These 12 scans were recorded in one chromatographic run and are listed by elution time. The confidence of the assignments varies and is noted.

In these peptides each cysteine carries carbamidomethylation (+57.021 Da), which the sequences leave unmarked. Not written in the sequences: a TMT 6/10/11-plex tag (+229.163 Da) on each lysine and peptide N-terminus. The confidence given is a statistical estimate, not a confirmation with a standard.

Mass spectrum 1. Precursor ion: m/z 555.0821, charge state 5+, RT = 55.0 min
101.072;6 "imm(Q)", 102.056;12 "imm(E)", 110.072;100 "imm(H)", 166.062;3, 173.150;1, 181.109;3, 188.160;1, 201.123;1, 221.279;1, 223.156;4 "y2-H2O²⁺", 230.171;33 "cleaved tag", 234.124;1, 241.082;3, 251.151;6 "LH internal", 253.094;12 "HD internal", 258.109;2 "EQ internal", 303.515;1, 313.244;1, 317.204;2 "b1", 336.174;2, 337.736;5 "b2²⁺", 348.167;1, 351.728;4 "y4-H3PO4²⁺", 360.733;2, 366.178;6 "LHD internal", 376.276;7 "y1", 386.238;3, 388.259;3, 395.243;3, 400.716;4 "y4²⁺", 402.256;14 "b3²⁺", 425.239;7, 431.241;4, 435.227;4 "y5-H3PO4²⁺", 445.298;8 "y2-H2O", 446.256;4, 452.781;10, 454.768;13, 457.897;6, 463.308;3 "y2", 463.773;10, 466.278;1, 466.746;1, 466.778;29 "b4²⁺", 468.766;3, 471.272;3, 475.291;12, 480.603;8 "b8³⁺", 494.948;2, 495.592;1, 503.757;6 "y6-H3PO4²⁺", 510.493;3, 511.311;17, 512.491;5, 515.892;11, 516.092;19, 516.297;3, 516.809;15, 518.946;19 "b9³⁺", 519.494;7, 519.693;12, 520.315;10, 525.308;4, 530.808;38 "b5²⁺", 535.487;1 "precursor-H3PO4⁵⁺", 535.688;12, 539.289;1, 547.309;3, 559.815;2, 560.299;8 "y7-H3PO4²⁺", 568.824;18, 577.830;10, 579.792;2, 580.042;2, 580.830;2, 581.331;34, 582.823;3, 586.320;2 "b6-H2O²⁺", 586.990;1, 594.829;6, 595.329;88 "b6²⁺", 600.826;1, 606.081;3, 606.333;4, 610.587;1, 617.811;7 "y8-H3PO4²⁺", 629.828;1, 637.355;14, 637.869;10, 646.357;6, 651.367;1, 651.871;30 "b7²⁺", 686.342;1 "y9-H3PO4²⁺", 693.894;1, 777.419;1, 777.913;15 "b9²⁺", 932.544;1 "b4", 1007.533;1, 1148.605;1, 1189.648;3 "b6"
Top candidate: SKEEQELHDIHS(ph)T(ph)RSK
Estimated confidence: likely, 65%
Other candidates: SKEEQELHDIHS(ph)TRS(ph)K (long shot, 30%)
The doubt is over which residue is modified.
Observed mass: 2770.374 Da

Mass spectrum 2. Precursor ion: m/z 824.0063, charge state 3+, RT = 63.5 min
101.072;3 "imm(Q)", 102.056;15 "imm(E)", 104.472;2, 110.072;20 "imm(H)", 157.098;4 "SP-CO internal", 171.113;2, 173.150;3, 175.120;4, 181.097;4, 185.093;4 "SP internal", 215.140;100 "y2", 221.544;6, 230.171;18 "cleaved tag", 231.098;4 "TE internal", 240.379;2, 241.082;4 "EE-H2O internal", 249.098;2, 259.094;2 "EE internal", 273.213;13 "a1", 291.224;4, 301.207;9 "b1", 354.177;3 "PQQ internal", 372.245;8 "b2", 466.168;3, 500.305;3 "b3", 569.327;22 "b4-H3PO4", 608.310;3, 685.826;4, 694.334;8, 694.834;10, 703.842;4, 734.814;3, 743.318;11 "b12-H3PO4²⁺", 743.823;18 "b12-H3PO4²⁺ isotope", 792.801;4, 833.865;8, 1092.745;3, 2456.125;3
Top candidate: AAQS(ph)PQQHSS(ph)GDPTEEESPV
Estimated confidence: long shot, 35%
Other candidates: AAQS(ph)PQQHS(ph)SGDPTEEESPV (long shot, 35%); AAQS(ph)PQQHSSGDPTEEES(ph)PV (long shot, 10%); anything else (long shot, 20%)
The doubt is over which residue is modified.
Observed mass: 2468.997 Da

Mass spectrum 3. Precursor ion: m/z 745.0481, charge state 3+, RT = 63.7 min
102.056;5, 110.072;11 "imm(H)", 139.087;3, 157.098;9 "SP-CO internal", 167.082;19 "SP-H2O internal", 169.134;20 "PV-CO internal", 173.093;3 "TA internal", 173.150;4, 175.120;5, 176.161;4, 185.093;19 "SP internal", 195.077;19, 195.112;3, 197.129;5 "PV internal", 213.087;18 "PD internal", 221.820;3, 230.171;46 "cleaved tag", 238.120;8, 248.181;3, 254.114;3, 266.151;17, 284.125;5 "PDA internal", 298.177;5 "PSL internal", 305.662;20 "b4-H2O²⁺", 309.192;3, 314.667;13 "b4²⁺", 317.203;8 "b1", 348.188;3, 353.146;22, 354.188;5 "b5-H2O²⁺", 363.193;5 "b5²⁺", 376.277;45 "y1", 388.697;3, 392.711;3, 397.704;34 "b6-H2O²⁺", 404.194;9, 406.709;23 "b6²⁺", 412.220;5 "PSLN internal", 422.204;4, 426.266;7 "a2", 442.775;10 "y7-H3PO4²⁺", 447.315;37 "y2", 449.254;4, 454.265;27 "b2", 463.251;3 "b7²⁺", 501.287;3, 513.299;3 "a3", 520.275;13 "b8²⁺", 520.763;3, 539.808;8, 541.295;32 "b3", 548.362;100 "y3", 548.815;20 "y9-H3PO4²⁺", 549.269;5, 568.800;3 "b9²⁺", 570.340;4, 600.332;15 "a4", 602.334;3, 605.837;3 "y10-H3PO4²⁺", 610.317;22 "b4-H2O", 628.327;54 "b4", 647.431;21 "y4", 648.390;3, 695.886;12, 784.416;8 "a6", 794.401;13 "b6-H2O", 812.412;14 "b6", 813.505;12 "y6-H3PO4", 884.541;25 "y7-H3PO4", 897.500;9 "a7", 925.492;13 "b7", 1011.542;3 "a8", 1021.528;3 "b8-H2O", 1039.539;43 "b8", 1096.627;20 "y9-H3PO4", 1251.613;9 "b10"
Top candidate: SHSSPSLNPDAS(ph)PVTAK
Estimated confidence: near certain, 99%
Modified residues: phosphorylation on S12
Explained intensity: 84%
Cleavages seen: 14 of 16
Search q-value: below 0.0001
Observed mass: 2232.122 Da

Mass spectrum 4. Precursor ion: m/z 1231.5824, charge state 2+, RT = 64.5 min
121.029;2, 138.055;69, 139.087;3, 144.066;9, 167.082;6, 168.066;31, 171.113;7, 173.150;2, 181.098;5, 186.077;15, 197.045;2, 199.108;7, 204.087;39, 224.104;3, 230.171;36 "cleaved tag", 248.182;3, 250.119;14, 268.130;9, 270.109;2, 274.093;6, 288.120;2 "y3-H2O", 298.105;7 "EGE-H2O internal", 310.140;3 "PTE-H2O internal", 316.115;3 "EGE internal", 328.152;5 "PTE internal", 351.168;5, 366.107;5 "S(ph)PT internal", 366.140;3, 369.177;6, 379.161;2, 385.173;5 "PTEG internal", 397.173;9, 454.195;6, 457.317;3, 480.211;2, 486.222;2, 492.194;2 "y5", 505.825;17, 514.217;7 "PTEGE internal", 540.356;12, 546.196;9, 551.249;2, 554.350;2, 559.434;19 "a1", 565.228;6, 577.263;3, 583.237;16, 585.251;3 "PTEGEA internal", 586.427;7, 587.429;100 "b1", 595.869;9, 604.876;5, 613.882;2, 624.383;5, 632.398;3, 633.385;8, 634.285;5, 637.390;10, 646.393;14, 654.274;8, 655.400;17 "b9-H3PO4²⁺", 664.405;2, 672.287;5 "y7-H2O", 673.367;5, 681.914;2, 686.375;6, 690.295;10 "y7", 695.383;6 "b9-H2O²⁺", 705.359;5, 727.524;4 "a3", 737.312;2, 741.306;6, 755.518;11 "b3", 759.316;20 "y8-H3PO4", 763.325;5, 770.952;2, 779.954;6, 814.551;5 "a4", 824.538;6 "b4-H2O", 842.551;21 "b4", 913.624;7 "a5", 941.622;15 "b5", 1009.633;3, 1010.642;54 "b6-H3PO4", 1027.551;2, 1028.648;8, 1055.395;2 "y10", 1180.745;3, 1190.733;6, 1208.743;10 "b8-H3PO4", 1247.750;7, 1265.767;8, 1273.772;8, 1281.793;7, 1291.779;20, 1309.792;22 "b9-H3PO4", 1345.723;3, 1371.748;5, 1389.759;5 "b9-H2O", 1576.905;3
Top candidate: KPASVS(ph)PTTPTS(ph)PTEGEAS
Estimated confidence: very likely, 95%
Modified residues: phosphorylation on S6 and phosphorylation on S12
Explained intensity: 43%
Cleavages seen: 7 of 18
Observed mass: 2461.150 Da

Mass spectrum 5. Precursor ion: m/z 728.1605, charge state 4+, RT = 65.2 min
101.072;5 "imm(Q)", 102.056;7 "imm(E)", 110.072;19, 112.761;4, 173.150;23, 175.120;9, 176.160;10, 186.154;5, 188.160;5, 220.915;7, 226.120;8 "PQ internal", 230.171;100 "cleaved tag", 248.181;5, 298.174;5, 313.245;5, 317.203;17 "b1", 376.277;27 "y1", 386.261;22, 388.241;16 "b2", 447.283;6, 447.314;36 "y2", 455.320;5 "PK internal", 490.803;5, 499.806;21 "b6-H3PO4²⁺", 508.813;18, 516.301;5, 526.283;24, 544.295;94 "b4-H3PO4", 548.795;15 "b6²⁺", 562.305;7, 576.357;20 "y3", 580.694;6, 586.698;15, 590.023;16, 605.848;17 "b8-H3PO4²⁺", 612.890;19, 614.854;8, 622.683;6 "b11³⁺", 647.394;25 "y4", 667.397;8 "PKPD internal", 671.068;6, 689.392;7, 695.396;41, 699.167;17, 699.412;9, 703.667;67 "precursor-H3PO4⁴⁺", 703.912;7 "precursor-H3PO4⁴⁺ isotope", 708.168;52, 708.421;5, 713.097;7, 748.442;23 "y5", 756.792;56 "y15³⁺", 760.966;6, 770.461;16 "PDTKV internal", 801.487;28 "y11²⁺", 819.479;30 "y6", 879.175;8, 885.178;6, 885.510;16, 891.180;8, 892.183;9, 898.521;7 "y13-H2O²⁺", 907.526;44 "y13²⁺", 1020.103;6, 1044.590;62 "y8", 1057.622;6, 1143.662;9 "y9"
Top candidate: SASS(ph)PKPDTKVPQATAEAK
Estimated confidence: likely, 70%
Other candidates: SAS(ph)SPKPDTKVPQATAEAK (long shot, 25%)
The doubt is over which residue is modified.
Observed mass: 2908.613 Da

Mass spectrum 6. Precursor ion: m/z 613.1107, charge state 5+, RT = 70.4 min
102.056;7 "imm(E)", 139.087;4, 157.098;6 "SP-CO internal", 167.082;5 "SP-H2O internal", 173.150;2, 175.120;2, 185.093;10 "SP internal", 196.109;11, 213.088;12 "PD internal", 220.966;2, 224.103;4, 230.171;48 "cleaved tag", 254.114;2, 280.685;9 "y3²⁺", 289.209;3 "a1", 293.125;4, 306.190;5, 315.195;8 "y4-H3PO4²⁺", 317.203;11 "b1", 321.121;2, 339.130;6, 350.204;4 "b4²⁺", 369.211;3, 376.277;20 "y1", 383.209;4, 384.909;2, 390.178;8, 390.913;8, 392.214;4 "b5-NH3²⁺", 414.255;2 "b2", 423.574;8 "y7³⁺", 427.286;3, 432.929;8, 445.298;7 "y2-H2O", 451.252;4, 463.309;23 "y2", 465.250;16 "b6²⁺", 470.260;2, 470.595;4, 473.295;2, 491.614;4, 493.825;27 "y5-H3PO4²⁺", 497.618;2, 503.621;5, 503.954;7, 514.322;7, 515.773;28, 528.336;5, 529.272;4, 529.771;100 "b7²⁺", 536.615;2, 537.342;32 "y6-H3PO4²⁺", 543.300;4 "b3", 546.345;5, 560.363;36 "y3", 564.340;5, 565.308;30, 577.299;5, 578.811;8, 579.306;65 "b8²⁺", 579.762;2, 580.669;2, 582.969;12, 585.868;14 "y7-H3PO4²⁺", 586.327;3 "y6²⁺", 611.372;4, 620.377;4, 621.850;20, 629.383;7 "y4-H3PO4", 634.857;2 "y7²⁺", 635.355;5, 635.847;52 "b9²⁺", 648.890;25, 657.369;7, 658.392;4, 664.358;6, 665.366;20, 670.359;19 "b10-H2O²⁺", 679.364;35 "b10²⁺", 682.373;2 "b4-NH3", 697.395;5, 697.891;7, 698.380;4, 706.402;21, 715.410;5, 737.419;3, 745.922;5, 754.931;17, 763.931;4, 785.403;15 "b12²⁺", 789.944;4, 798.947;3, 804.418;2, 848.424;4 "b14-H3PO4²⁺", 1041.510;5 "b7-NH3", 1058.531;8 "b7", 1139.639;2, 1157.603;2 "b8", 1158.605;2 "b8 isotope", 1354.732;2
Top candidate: SPERTEEVLSPDGS(ph)PSKS(ph)PSK
Estimated confidence: toss-up, 55%
Other candidates: SPERTEEVLS(ph)PDGSPSKS(ph)PSK (toss-up, 45%)
The doubt is over which residue is modified.
Observed mass: 3060.517 Da

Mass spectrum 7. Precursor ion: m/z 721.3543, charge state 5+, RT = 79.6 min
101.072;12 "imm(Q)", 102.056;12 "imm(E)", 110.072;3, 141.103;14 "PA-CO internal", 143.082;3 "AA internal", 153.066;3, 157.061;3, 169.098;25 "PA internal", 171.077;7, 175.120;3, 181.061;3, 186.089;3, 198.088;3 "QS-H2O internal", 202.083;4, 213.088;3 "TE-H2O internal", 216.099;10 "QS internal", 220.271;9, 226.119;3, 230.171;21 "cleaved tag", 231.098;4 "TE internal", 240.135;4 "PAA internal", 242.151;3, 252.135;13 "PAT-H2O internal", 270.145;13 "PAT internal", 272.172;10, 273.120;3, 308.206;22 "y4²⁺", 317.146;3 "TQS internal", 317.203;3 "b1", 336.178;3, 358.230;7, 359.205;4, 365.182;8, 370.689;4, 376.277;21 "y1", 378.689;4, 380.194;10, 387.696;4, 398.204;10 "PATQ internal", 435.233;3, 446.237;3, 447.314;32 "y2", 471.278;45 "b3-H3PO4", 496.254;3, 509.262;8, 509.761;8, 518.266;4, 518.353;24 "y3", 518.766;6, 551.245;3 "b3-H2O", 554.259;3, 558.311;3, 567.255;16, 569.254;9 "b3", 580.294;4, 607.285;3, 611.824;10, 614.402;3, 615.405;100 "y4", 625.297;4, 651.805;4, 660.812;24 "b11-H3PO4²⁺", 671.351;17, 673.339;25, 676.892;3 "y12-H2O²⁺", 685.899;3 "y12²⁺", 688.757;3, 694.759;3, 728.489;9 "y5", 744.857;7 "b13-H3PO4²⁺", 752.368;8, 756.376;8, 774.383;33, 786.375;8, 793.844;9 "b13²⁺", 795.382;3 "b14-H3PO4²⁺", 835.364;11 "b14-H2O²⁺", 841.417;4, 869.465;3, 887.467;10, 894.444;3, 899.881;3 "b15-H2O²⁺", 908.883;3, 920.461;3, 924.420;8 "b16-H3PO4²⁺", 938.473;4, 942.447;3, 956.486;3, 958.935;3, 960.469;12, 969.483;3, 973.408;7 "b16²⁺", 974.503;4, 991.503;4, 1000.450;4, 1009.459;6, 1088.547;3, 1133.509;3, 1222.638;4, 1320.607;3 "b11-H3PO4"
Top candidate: SAT(ph)PATDGRAT(ph)PATEESTVPATQSSALPAAK
Estimated confidence: likely, 70%
Other candidates: SAT(ph)PAT(ph)DGRATPATEESTVPATQSSALPAAK (long shot, 15%); S(ph)ATPATDGRAT(ph)PATEESTVPATQSSALPAAK (long shot, 5%)
The doubt is over which residue is modified.
Observed mass: 3601.735 Da

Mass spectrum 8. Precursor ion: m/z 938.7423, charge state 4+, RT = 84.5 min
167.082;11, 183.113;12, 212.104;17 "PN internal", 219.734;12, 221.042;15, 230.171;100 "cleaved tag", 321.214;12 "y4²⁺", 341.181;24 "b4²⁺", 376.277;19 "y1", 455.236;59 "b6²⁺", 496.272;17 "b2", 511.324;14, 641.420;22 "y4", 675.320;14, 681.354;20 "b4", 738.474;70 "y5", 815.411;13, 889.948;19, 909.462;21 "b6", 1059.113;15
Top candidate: EHANIDAQSGSQAPNPSTTISPGKS(ph)PPPAK
Estimated confidence: long shot, 25%
Other candidates: EHANIDAQSGSQAPNPSTTIS(ph)PGKSPPPAK (long shot, 15%); anything else (toss-up, 60%)
The doubt is over which residue is modified.
Observed mass: 3750.940 Da

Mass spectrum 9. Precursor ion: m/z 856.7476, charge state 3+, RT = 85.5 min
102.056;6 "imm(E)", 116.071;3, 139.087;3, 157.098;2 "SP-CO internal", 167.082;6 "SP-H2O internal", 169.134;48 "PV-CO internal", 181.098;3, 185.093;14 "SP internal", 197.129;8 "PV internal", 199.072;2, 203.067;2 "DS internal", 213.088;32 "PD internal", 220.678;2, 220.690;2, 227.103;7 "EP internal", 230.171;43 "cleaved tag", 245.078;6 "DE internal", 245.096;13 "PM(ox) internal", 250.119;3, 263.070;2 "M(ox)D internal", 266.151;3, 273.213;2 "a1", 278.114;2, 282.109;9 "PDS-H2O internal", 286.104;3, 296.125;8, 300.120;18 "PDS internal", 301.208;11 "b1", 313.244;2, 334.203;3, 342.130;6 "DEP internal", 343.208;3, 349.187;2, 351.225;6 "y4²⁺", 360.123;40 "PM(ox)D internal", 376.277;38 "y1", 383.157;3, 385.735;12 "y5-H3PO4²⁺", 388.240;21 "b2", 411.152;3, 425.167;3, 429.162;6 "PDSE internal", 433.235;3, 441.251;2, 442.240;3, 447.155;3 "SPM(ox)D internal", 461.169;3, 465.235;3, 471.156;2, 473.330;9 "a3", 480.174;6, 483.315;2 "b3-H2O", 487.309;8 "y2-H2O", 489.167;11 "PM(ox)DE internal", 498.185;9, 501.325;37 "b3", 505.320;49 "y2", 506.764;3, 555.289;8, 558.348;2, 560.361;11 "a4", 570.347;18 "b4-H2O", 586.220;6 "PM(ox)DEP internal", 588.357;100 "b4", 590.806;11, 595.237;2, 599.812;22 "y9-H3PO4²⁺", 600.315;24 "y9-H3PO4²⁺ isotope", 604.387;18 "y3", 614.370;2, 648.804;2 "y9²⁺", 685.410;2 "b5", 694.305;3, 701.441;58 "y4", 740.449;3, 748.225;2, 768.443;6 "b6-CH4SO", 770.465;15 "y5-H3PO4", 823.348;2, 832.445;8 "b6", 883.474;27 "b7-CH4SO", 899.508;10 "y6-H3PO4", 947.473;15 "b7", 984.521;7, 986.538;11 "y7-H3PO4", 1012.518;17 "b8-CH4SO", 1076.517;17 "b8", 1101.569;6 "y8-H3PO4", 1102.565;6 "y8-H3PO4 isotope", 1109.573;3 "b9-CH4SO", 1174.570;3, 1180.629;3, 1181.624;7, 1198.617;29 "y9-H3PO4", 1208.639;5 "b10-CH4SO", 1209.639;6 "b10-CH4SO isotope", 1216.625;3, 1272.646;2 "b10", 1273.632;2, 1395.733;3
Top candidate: ASLSPM(ox)DEPVPDSES(ph)PVEK
Estimated confidence: near certain, 99%
Modified residues: oxidation on M6 and phosphorylation on S15
Explained intensity: 86%
Cleavages seen: 13 of 18
Observed mass: 2567.221 Da

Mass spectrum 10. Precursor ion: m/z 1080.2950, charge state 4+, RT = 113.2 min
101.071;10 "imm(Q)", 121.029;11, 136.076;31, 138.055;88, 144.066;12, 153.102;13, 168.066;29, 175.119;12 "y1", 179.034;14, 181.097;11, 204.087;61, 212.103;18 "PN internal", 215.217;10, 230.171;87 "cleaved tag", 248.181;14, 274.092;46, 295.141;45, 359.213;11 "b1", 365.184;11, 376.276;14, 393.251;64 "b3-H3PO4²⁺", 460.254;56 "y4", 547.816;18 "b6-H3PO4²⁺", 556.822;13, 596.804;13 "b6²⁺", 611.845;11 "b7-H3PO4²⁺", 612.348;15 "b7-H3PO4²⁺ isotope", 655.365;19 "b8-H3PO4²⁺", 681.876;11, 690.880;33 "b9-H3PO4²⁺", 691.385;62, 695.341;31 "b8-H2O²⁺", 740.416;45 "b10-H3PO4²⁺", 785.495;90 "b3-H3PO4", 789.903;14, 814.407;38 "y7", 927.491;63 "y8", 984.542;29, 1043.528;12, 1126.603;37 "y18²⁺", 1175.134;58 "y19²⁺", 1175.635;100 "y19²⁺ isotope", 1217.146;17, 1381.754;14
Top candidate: EKS(ph)PPDQSAVPNT(ph)PPSTPVKLEEDLPQEPTSR
Estimated confidence: very likely, 90%
Modified residues: phosphorylation on S3 and phosphorylation on T13
Explained intensity: 59%
Cleavages seen: 8 of 31
Observed mass: 4317.151 Da

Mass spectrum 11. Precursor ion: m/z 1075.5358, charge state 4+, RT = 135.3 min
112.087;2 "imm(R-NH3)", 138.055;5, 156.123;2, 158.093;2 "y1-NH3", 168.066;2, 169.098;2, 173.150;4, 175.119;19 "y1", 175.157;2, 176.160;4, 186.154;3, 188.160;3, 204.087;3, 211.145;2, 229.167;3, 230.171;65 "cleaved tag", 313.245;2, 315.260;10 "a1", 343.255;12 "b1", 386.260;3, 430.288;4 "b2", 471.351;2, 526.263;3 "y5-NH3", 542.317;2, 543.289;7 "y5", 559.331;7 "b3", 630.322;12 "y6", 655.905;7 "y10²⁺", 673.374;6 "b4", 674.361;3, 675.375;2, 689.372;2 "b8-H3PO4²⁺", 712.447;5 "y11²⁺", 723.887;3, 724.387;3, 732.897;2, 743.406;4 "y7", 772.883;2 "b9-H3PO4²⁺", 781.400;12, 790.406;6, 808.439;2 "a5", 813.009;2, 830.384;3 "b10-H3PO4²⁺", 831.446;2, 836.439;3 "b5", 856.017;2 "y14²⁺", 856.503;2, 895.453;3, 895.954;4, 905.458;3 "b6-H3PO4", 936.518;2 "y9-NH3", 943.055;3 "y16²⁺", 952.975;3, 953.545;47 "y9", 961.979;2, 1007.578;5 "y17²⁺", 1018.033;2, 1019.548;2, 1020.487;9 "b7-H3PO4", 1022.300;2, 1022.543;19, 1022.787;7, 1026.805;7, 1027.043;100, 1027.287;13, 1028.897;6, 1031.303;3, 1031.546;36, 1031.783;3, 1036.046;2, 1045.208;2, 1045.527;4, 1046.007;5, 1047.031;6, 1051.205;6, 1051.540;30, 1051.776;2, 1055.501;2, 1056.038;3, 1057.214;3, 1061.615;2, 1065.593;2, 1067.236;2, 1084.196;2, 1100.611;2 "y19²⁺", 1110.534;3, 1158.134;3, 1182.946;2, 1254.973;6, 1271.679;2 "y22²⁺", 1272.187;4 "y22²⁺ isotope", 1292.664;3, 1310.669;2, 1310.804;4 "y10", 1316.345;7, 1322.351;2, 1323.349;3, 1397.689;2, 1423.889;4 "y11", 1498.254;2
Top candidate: ISENYS(ph)DKS(ph)DVENADESSSSILKPLISPAAER
Estimated confidence: very likely, 95%
Modified residues: phosphorylation on S6 and phosphorylation on S9
Explained intensity: 40%
Cleavages seen: 17 of 31
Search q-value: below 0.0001
Observed mass: 4298.114 Da

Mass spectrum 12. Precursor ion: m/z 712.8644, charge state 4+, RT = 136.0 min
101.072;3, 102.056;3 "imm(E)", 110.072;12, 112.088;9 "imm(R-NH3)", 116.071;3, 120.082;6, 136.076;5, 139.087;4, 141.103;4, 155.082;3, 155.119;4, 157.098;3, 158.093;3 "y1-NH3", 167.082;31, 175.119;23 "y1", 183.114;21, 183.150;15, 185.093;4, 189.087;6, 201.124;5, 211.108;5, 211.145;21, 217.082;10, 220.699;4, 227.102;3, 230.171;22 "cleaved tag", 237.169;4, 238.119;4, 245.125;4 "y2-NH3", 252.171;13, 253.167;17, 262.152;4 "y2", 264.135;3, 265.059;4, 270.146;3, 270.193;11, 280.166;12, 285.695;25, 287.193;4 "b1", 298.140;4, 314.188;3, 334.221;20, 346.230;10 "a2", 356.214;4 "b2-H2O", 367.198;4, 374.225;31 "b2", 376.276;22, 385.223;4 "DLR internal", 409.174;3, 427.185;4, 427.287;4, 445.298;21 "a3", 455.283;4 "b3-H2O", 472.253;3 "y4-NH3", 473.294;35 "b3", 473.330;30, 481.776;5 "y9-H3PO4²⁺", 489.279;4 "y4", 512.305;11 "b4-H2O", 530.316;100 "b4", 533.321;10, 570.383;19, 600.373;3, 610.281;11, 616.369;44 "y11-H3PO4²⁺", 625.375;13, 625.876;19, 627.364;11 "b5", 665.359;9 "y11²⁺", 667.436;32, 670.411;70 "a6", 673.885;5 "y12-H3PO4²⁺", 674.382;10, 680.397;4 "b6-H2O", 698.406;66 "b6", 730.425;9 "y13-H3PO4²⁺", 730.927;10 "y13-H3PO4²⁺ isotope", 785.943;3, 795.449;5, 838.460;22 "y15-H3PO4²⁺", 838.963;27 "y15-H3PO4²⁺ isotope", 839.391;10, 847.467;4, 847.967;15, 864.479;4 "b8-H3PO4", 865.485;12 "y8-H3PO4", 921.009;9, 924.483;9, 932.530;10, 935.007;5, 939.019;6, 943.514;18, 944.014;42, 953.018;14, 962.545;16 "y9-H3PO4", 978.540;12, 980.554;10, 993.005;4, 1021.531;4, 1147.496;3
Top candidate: GSVGPAPS(ph)LSELDLRPPS(ph)PINLSR
Estimated confidence: very likely, 90%
Other candidates: GSVGPAPSLS(ph)ELDLRPPS(ph)PINLSR (long shot, 5%)
The doubt is over which residue is modified.
Modified residues: phosphorylation on S8 and phosphorylation on S18
Explained intensity: 48%
Cleavages seen: 10 of 23
Observed mass: 2847.428 Da

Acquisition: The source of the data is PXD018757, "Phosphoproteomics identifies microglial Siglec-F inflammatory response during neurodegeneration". organism=Mus musculus. Recorded for this sample: method: TMT labelled, phosphopeptide enrichment, LC-MS/MS. The protease used was trypsin. Peptide fragmentation: HCD.